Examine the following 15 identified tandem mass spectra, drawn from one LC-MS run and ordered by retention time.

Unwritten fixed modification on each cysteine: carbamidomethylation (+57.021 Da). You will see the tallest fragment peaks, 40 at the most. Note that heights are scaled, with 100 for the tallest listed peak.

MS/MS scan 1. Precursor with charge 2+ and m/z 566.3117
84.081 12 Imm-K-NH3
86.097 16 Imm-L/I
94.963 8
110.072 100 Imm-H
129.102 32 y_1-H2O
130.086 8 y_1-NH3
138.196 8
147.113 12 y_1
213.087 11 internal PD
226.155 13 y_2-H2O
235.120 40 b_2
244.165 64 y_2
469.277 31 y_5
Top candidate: HPDVTLPGAPK (0.90)
Calculated monoisotopic mass: 1130.6084 Da; Bond coverage: 4 of 10; Precursor neutral mass: 1130.609 Da

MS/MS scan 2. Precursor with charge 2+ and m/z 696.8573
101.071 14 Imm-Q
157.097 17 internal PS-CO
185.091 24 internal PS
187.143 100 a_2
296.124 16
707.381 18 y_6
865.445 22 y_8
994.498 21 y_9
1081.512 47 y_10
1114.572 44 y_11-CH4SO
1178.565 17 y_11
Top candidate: TIPSESALQTM[Oxidation]AK (0.90)
Calculated monoisotopic mass: 1391.6966 Da; Bond coverage: 5 of 12; Precursor neutral mass: 1391.700 Da

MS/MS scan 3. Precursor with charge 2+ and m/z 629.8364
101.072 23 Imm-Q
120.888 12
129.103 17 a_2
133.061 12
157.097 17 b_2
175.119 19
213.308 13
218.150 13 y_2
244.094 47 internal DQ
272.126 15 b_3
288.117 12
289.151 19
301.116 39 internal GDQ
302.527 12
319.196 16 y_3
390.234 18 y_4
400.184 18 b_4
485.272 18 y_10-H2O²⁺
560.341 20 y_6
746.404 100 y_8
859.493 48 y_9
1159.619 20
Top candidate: VGDQIADGIATAK (0.99)
Calculated monoisotopic mass: 1257.6565 Da; Bond coverage: 8 of 12; Precursor neutral mass: 1257.658 Da

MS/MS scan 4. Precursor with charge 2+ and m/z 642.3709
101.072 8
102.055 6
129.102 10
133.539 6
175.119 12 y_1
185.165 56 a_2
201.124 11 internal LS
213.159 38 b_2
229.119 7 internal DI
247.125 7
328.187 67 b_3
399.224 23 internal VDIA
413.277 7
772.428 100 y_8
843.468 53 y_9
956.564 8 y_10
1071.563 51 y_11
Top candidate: IVDIAPTGALSAR (0.90)
Calculated monoisotopic mass: 1282.7245 Da; Bond coverage: 5 of 12; Precursor neutral mass: 1282.727 Da

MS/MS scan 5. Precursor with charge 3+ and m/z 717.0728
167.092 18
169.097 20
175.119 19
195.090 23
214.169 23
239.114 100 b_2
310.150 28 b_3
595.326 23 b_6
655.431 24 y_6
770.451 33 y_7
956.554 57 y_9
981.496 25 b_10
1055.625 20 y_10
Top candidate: THAATLISEGLVSVDGRPVVK (0.90)
Calculated monoisotopic mass: 2148.1903 Da; Bond coverage: 8 of 20; Precursor neutral mass: 2148.197 Da

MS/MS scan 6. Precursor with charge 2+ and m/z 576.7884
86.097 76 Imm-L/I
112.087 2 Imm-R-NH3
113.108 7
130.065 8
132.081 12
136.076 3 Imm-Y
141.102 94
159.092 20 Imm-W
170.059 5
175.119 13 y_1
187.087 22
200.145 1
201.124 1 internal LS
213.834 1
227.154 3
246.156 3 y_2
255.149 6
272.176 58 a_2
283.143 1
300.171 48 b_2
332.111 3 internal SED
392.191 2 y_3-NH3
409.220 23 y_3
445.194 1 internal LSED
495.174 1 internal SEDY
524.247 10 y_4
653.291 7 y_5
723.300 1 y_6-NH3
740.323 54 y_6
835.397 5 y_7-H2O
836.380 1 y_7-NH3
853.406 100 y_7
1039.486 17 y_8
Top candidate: IWLSEDYAR (0.99)
Calculated monoisotopic mass: 1151.5611 Da; Bond coverage: 8 of 8; Precursor neutral mass: 1151.562 Da

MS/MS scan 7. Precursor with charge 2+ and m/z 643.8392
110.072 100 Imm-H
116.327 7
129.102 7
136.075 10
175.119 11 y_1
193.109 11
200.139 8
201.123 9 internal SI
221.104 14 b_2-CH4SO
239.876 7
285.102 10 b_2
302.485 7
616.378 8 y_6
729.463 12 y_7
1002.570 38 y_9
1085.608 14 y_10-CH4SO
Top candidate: HM[Oxidation]SWLASIGLR (0.90)
Calculated monoisotopic mass: 1285.6601 Da; Bond coverage: 4 of 10; Precursor neutral mass: 1285.664 Da

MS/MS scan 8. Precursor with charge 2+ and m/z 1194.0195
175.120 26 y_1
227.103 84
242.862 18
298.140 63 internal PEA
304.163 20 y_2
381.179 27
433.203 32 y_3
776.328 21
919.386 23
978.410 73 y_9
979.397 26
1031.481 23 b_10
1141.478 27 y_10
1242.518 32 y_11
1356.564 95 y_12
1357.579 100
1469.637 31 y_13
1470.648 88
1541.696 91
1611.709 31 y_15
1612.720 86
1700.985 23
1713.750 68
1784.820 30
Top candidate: FDDPEATAALNTYANASSDEER (0.90)
Calculated monoisotopic mass: 2386.0197 Da; Bond coverage: 9 of 21; Precursor neutral mass: 2386.024 Da

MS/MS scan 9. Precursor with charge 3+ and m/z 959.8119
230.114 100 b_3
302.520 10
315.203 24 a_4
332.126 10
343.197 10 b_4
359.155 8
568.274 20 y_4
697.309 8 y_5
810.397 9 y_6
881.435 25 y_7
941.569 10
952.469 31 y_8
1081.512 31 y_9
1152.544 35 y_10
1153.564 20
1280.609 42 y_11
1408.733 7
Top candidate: SAAIEGNIAKADEAQKQAEAALEEYTR (0.90)
Calculated monoisotopic mass: 2876.4152 Da; Bond coverage: 10 of 26; Precursor neutral mass: 2876.414 Da

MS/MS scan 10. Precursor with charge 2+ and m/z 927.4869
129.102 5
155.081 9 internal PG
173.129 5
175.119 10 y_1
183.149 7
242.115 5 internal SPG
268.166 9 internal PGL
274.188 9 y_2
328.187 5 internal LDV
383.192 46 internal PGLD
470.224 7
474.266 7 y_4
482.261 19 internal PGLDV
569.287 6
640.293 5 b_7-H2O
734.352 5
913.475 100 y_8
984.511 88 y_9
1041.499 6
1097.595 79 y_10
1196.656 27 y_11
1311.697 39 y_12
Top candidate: STSPGLDVIAPLNDAEVR (0.90)
Calculated monoisotopic mass: 1852.9531 Da; Bond coverage: 8 of 17; Precursor neutral mass: 1852.959 Da

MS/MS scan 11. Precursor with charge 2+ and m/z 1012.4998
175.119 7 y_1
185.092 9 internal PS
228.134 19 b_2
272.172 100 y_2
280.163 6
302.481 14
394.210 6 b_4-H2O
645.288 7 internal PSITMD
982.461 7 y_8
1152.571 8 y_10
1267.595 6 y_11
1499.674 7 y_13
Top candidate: LNPSITMDGLLATM[Oxidation]YDPR (0.90)
Calculated monoisotopic mass: 2022.9754 Da; Bond coverage: 7 of 17; Precursor neutral mass: 2022.985 Da

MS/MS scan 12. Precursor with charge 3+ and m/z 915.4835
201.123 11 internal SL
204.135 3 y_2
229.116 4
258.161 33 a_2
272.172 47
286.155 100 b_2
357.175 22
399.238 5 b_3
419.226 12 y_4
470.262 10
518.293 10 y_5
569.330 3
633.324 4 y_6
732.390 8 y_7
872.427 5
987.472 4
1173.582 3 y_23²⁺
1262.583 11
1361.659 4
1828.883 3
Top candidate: VWLPSGGSLVIDRTEAMTVVDVNTGK (0.90)
Calculated monoisotopic mass: 2743.4215 Da; Bond coverage: 7 of 25; Precursor neutral mass: 2743.429 Da
Probably co-isolated: DIQIVFQDPM[Oxidation]GALDPR/2 at m/z 915.96, with y_2 272.172, b_3 357.175, b_4 470.262, b_5 569.330, y_8 872.427, y_11 1262.583, y_12 1361.659

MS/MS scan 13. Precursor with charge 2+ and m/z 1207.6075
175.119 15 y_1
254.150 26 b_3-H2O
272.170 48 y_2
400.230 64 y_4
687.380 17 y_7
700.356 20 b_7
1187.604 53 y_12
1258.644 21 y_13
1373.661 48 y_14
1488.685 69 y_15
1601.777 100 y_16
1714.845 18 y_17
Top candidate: GTILEDAILDDAGENSLSSIGAPR (0.90)
Calculated monoisotopic mass: 2413.1973 Da; Bond coverage: 10 of 23; Precursor neutral mass: 2413.200 Da

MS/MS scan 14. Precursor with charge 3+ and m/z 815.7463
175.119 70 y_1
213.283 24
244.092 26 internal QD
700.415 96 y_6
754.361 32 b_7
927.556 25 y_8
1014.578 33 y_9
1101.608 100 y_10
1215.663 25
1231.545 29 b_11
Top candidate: GHDIAM[Oxidation]IYQDALSSLNPAMLIR (0.90)
Calculated monoisotopic mass: 2444.2192 Da; Bond coverage: 7 of 21; Precursor neutral mass: 2444.217 Da

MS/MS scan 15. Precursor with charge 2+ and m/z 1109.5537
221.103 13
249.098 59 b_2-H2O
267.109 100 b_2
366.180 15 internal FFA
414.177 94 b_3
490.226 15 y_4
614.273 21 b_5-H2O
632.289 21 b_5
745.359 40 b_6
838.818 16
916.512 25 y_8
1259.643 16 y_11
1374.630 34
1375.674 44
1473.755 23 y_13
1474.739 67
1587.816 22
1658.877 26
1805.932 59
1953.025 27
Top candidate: EHFFAIVDEVDSILIDEAR (0.90)
Calculated monoisotopic mass: 2217.0954 Da; Bond coverage: 7 of 18; Precursor neutral mass: 2217.093 Da

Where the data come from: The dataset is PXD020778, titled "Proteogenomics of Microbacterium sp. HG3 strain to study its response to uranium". Sample origin: Microbacterium sp. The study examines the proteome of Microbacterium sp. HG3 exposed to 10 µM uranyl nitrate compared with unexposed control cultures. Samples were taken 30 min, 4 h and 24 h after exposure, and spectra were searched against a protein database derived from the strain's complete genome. Sample details: strain: HG3. enzyme=trypsin. The experiment used Q Exactive HF as its mass spectrometer.